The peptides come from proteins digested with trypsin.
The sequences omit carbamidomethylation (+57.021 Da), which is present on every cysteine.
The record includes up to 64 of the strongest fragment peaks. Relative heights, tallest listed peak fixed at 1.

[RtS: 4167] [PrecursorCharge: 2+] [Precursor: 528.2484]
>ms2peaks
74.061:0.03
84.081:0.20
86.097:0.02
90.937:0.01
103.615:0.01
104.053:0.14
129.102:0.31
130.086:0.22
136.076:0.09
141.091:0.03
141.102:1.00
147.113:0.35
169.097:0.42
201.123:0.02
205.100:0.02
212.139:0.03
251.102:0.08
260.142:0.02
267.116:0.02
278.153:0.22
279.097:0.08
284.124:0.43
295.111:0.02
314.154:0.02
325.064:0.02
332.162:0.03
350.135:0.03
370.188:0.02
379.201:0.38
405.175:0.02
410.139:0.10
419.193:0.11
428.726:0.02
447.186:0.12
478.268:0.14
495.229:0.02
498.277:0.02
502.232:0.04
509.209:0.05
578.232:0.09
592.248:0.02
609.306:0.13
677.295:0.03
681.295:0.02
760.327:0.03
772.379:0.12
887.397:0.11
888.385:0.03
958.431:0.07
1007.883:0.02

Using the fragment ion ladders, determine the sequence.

Precursor neutral mass is 1054.482 Da (m/z 528.2484, charge state 2+).

y ions in order from the C-terminus, measured from water plus a proton (19.018):
y1 147.113: +128.095 = K
y2 278.153: +131.040 = M
y3 379.201: +101.048 = T
y4 478.268: +99.067 = V
y5 609.306: +131.038 = M
y6 772.379: +163.073 = Y
y7 887.397: +115.018 = D
y8 958.431: +71.034 = A
Step from the last y ion to MH+: 97.06 = P

b series, reading in from the N-terminus, initial value a proton (1.007):
b2 169.097: +168.090 = a gap that may be A + P (this step gives no order)
b3 284.124: +115.027 = D
b4 447.186: +163.062 = Y
b5 578.232: +131.046 = M
b6 677.295: +99.063 = V
Difference between MH+ less water and the last b ion: 360.18 = a gap, not read here

We match the spectrum to PADYMVTMK, calculated mass 1054.483 Da.

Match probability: 0.99
Peak identities: T immonium at 74.06, K-NH3 immonium at 84.08, M immonium at 104.05, y1-H2O at 129.10, y1-NH3 at 130.09, Y immonium at 136.08, a2 at 141.10, y1 at 147.11, b2 at 169.10, internal-VT at 201.12, internal-DY-CO at 251.10, y2-H2O at 260.14, internal-YM-CO at 267.12, y2 at 278.15, internal-DY at 279.10, b3 at 284.12, internal-YM at 295.11, internal-MVT-H2O at 314.15, internal-MVT at 332.16, internal-ADY at 350.14, y3 at 379.20, internal-DYM at 410.14, a4 at 419.19, b4 at 447.19, y4 at 478.27, internal-YMVT at 495.23, internal-DYMV at 509.21, b5 at 578.23, y5 at 609.31, b6 at 677.30, b7-H2O at 760.33, y6 at 772.38, y7 at 887.40, y8 at 958.43